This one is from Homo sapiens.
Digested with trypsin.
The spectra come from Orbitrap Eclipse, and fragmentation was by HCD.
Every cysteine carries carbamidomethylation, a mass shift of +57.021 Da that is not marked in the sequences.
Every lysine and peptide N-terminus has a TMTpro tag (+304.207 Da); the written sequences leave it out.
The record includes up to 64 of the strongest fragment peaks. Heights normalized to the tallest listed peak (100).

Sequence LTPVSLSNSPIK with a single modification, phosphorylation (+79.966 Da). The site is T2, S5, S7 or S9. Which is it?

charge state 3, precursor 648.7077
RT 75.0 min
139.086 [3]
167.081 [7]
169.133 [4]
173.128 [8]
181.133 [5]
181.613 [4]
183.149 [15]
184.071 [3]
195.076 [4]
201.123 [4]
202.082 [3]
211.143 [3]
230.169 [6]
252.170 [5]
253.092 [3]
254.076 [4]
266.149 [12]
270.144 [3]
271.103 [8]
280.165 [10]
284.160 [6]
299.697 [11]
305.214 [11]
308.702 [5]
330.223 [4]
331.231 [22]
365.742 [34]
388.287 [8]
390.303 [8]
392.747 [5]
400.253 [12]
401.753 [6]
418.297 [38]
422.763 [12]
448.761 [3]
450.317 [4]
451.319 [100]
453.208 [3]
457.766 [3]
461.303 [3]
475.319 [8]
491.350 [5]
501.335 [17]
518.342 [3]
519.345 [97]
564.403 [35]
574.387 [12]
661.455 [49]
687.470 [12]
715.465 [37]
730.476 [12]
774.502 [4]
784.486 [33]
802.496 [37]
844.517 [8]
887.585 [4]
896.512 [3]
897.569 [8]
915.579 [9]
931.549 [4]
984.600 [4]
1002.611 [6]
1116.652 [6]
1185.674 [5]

The location is S9: LTPVSLSNS[+79.9663]PIK. S9 accounts for b7 at 1002.611 and b8 at 1116.652, which S7 cannot do. ion(s): b5 at 802.496, b6 at 915.579 and b7 at 1002.611 | fits: S9 | does not fit: S5. b2 at 519.345, b4 at 715.465 and b5 at 802.496 can be explained by S9 but not by T2.

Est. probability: 0.99
Matched peaks: {"int SL-CO": 173.128, "int PI-CO": 183.149, "int SN-H2O": 184.071, "int SL": 201.123, "int SN": 202.082, "int PI": 211.143, "int PVS-H2O": 266.149, "int PVS": 284.160, "whole tag": 305.214, "y3++": 331.231, "y4-H3PO4++": 365.742, "a1": 390.303, "b1": 418.297, "y5-H3PO4++": 422.763, "y1": 451.319, "a2": 491.350, "b2-H2O": 501.335, "b2": 519.345, "y2": 564.403, "y3": 661.455, "a4": 687.470, "b4": 715.465, "y4-H3PO4": 730.476, "a5": 774.502, "b5-H2O": 784.486, "b5": 802.496, "y5-H3PO4": 844.517, "a6": 887.585, "b6-H2O": 897.569, "b6": 915.579, "y6-H3PO4": 931.549, "b7-H2O": 984.600, "b7": 1002.611, "b8": 1116.652, "b9-H3PO4": 1185.674}